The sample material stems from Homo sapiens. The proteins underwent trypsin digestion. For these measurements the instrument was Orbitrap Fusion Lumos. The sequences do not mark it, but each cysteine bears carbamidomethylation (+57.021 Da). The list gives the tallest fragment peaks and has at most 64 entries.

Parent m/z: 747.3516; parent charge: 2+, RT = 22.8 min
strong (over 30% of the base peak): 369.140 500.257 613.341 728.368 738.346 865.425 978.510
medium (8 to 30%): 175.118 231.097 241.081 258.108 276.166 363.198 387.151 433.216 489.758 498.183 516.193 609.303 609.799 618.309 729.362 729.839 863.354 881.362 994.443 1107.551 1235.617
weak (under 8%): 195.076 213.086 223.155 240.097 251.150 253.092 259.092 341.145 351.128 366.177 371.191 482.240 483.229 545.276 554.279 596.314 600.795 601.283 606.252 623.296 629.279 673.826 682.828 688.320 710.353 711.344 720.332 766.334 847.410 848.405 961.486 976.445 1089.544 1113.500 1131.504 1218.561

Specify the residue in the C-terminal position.
Arginine, written R.

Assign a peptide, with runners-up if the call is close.
EEQELHDIHSTR
Est. probability: 99%

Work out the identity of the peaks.
m/z 175.12: y1
m/z 276.17: y2
m/z 363.20: y3
m/z 500.26: y4
m/z 613.34: y5
m/z 728.37: y6
m/z 865.43: y7
m/z 433.22: y7++
m/z 978.51: y8
m/z 489.76: y8++
m/z 1107.55: y9
m/z 554.28: y9++
m/z 1235.62: y10
m/z 618.31: y10++
m/z 682.83: y11++
m/z 259.09: b2
m/z 387.15: b3
m/z 516.19: b4
m/z 629.28: b5
m/z 766.33: b6
m/z 881.36: b7
m/z 994.44: b8
m/z 1131.50: b9
m/z 483.23: y4-NH3
m/z 596.31: y5-NH3
m/z 710.35: y6-H2O
m/z 711.34: y6-NH3
m/z 847.41: y7-H2O
m/z 848.41: y7-NH3
m/z 961.49: y8-NH3
m/z 1089.54: y9-H2O
m/z 545.28: y9-H2O++
m/z 609.30: y10-H2O++
m/z 609.80: y10-NH3++
m/z 673.83: y11-H2O++
m/z 241.08: b2-H2O
m/z 369.14: b3-H2O
m/z 498.18: b4-H2O
m/z 863.35: b7-H2O
m/z 1113.50: b9-H2O
m/z 231.10: a2
m/z 601.28: a5
m/z 738.35: prec-H2O++
m/z 223.16: internal LH-CO
m/z 240.10: internal EQ-H2O
m/z 251.15: internal LH
m/z 253.09: internal HD
m/z 258.11: internal EQ
m/z 366.18: internal LHD
m/z 371.19: internal QEL

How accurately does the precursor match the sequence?
By calculation the m/z is 747.3526, which means an error of -1.3 ppm.

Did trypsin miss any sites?
Missed cleavages: none.

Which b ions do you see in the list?
b2, b3, b4, b5, b6, b7, b8 and b9.